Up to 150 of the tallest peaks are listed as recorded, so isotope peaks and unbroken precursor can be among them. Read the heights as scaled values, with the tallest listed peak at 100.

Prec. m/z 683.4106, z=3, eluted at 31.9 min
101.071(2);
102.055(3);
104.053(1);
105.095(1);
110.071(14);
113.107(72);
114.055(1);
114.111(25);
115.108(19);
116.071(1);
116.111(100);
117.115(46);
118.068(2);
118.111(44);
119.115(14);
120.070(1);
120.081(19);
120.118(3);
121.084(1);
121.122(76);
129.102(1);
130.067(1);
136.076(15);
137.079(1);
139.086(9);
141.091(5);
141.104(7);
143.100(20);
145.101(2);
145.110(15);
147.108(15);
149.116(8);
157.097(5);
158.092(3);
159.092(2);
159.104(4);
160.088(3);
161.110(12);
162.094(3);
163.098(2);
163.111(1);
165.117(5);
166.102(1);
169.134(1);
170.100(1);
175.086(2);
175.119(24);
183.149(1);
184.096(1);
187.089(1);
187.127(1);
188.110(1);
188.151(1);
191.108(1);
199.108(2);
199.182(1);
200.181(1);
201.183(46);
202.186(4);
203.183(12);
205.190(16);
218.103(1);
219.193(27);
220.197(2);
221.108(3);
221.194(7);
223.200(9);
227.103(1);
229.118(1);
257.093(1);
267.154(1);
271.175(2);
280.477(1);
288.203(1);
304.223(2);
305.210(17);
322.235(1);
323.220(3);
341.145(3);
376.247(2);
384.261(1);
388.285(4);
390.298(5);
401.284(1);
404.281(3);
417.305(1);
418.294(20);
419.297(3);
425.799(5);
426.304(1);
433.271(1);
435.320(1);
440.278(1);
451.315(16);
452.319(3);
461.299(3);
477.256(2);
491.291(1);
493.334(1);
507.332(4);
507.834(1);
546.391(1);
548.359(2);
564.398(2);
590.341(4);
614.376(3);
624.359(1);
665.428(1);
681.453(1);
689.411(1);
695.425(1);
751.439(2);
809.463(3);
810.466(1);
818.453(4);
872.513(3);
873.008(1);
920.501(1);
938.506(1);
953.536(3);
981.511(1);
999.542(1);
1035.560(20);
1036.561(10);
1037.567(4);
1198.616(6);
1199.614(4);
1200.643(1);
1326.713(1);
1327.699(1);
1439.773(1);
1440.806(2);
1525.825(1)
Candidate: (itraq8)-IK(itraq8)YPENFFLLR
Match confidence: 0.99
Elemental formula: C85[13C]14H154N22[15N]2O22
Monoisotopic mass: 2047.2080 Da
Error: +1.0 ppm
Intensity explained: 59%
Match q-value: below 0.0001
Observed mass: 2047.210 Da
Marked peaks:
175.119  y1
288.203  y2
401.284  y3
548.359  y4
695.425  y5
809.463  y6
938.506  y7
1035.560  y8
1198.616  y9
418.294  b1
425.799  b2++
507.332  b3++
158.092  y1-NH3
271.175  y2-NH3
384.261  y3-NH3
920.501  y7-H2O
872.513  b9-NH3++
390.298  a1
341.145  int(PEN)
102.055  imm(E)
136.076  imm(Y)
305.210  cleaved tag
113.107  reporter ion
114.111  reporter ion
115.108  reporter ion
116.111  reporter ion
117.115  reporter ion
118.111  reporter ion
119.115  reporter ion
120.118  reporter ion
121.122  reporter ion
137.079  imm(Y) isotope
419.297  b1 isotope
426.304  b2++ isotope
507.834  b3++ isotope
810.466  y6 isotope
873.008  b9-NH3++ isotope
1036.561  y8 isotope
1037.567  y8 2nd isotope
1199.614  y9 isotope

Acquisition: The biological material was derived from Acanthochromis polyacanthus. Conditions of this sample: material: whole brain; time: juvenile, 5 weeks old; extract: protein, tryptic peptides, SCX fractionated; mixed channels: control and elevated CO2 (short-term, long-term, inter-generational) for sensitive and tolerant parental phenotypes. Protease: trypsin. These spectra were measured on Q Exactive HF.